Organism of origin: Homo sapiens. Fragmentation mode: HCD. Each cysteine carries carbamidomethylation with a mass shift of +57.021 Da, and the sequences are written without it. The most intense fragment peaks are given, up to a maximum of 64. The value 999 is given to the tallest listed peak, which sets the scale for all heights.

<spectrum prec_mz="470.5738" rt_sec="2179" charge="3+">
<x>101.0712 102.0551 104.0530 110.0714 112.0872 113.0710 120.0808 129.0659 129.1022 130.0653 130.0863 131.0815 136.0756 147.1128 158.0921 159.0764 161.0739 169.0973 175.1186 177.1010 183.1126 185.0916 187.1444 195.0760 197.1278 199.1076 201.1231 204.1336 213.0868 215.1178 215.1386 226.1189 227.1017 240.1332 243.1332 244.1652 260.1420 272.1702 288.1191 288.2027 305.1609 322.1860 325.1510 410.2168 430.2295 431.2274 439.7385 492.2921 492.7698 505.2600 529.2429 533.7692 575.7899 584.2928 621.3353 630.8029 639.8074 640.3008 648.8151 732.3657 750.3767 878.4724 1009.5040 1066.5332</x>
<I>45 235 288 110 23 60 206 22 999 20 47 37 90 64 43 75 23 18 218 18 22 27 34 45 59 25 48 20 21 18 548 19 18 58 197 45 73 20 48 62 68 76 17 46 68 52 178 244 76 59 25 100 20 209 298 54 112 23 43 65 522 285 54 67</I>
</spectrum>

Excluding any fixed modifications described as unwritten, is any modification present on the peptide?
None.

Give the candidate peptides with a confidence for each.
LETGMKEEGLFR
Confidence: almost certain, 99%
Lower-ranked matches: none close

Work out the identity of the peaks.
215.1386 → a2
750.3767 → y6
621.3353 → y5
104.0530 → imm(M)
878.4724 → y7
492.2921 → y4
102.0551 → imm(E)
175.1186 → y1
584.2928 → y10++
120.0808 → imm(F)
243.1332 → b2
439.7385 → y7++
639.8074 → y11-H2O++
533.7692 → y9++
322.1860 → y2
159.0764 → internal-TG
260.1420 → internal-MK
305.1609 → y2-NH3
1066.5332 → y9
732.3657 → y6-H2O
505.2600 → y8++
1009.5040 → y8
431.2274 → y7-NH3++
288.1191 → internal-ETG
648.8151 → y11++
158.0921 → y1-NH3
131.0815 → internal-TG-CO
640.3008 → y11-NH3++
112.0872 → imm(R-NH3)

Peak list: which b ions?
b2.

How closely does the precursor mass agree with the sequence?
Expected m/z 470.5746; deviation -1.8 ppm.

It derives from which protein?
Rho GTPase-activating protein 17 (ARHGAP17, Q68EM7), residues 277 to 288.